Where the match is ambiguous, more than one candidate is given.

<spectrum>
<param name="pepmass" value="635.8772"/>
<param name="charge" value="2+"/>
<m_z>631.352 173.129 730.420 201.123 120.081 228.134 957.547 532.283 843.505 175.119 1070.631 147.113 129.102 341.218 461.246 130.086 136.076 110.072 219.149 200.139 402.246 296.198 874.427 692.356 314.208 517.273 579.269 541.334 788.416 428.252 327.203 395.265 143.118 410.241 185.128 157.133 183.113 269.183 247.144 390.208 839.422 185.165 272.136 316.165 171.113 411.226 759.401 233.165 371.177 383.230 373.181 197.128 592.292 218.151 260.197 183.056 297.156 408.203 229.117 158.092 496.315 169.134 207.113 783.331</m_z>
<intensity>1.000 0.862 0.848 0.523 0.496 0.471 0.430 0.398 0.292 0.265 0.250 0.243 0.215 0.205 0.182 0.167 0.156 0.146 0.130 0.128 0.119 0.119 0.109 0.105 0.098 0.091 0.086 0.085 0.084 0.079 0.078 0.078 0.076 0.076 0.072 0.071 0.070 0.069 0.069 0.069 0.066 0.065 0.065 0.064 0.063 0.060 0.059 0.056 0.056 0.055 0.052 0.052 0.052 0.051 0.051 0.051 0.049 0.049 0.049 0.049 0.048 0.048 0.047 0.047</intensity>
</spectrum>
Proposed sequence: SILNLVVAATNR - confident
Modifications: none
Mass error: -0.5 ppm
Explained intensity: 66%
Bonds covered: 9 of 11
Observed mass: 1269.740 Da
Residues the ladder does not order: S1-I2, T10-N11
Identified fragments: {"143.12": "internal-VA-28", "158.09": "y1-17", "171.11": "internal-VA", "173.13": "a2", "175.12": "y1", "183.11": "b2-18", "200.14": "internal-LN-28", "201.12": "b2", "228.13": "internal-LN", "272.14": "y2-17", "296.20": "b3-18", "314.21": "b3", "327.20": "internal-NLV", "341.22": "internal-ILN", "373.18": "y3-17", "390.21": "y3", "410.24": "b4-18", "411.23": "b4-17", "428.25": "b4", "461.25": "y4", "532.28": "y5", "541.33": "b5", "631.35": "y6", "730.42": "y7", "843.51": "y8", "957.55": "y9", "1070.63": "y10"}

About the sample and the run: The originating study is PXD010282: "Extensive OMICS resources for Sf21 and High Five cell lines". The study covers Spodoptera frugiperda and Trichoplusia ni. Experimental condition: strain: Sf21; material: cells; extract: tryptic peptides, high pH reversed-phase prefractionated; method: MaxQuant Andromeda peak list, HCD FTMS. The proteins had been digested by trypsin. Fragments with a clear isotope pattern were recalculated as singly charged ions.